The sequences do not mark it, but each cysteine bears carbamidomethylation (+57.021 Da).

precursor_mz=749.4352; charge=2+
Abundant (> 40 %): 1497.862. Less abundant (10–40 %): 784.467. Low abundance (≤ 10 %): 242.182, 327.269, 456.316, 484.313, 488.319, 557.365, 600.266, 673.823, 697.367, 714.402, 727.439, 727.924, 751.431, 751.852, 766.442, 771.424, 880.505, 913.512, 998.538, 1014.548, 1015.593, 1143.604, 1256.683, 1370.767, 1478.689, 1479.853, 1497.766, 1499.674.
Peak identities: 488.319 = y4+ | 727.439 = y7+ +PAA | 784.467 = y8+ +G | 913.512 = y9+ +E | 1014.548 = y10+ +T | 1143.604 = y11+ +E | 1256.683 = y12+ +L | 484.313 = b4+ | 714.402 = b6+ +TE | 771.424 = b7+ +G | 456.316 = a4+ | 1497.862 = precursor+
Top hit: KILETEGPAALSLR, probability 99%
Modified residues: none
Elemental formula: C66H116N18O21
Error: -0.3 ppm
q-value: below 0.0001
From protein: TetR-family transcriptional regulator (CCNA_02287, A0A0H3CA16)
Residues: 26-39
Measured neutral mass: 1496.856 Da
Order taken from the database: K1-I2, P8-A10, L11-R14

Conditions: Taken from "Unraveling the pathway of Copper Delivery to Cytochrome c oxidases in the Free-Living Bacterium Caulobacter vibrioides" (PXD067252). Origin (species): Caulobacter vibrioides NA1000. Sample conditions: strain: NA1000; material: whole cells. Peptides were generated by digestion with trypsin. Acquired on timsTOF Pro.